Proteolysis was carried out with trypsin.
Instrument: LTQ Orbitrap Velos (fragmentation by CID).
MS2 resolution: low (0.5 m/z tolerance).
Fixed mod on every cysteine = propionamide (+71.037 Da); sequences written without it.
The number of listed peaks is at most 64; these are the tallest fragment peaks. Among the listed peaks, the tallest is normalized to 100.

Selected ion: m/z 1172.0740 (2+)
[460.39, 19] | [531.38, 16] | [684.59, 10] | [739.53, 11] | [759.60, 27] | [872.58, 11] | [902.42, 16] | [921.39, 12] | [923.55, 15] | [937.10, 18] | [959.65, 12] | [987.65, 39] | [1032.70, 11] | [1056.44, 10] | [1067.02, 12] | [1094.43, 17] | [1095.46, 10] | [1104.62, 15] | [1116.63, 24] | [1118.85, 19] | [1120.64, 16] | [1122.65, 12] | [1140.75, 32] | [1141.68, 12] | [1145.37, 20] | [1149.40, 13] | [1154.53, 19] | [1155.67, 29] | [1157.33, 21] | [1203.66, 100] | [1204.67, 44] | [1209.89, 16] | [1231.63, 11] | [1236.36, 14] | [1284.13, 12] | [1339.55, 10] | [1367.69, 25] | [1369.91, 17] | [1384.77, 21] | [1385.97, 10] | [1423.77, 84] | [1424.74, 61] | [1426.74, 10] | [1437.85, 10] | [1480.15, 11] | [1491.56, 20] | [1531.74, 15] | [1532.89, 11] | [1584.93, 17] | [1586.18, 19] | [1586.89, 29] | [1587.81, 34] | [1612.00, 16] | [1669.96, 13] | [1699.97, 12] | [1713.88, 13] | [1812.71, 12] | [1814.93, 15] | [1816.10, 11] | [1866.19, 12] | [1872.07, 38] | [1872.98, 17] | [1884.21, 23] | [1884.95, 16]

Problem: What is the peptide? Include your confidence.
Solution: ASSLIGDLYGYSEDIEVAGLDR (prob. 99%)

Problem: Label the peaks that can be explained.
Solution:
mz,ion
460.39,y4
531.38,y5
759.60,y7
872.58,y8
987.65,y9
1116.63,y10
1203.66,y11
1423.77,y13
1586.89,y14
1699.97,y15
1814.93,y16
1872.07,y17
1140.75,b11
1584.93,b15
1713.88,b16
1884.21,b18
739.53,b8-18
902.42,b9-18
959.65,b10-18
1122.65,b11-18
1141.68,b11 isotope
1204.67,y11 isotope
1424.74,y13 isotope
1587.81,y14 isotope
1816.10,y16 isotope
1872.98,y17 isotope